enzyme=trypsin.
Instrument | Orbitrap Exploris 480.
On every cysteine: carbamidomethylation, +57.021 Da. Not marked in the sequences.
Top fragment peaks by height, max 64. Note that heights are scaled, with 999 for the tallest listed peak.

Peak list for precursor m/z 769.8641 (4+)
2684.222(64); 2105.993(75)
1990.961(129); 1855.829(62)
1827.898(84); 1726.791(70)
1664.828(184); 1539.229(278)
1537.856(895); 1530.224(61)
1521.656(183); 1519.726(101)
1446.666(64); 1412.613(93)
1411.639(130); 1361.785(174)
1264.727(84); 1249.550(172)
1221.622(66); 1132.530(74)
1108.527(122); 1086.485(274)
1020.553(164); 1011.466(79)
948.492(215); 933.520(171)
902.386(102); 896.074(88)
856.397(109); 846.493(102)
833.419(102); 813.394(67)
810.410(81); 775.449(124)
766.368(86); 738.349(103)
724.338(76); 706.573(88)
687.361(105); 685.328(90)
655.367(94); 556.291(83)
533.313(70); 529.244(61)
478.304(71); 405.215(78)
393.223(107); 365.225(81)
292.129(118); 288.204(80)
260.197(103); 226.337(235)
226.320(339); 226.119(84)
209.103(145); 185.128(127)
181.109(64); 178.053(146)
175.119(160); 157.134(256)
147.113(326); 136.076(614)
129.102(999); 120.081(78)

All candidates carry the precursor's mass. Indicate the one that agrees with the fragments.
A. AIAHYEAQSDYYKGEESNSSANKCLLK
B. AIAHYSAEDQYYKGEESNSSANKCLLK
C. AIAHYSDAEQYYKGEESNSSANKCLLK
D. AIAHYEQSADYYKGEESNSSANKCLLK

Final answer: D, AIAHYEQSADYYKGEESNSSANKCLLK.

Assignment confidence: 99%
Interpreted peaks:
mz,ion
147.11,y1
260.20,y2
533.31,y4
775.45,y6
846.49,y7
933.52,y8
1020.55,y9
1221.62,y11
1664.83,y15
1827.90,y16
1990.96,y17
2105.99,y18
1132.53,y20++
2684.22,y23
1446.67,y25++
185.13,b2
393.22,b4
556.29,b5
685.33,b6
813.39,b7
1086.49,b10
1249.55,b11
1412.61,b12
1726.79,b15
1855.83,b16
129.10,y1-H2O
1519.73,y14-NH3
157.13,a2
136.08,immonium Y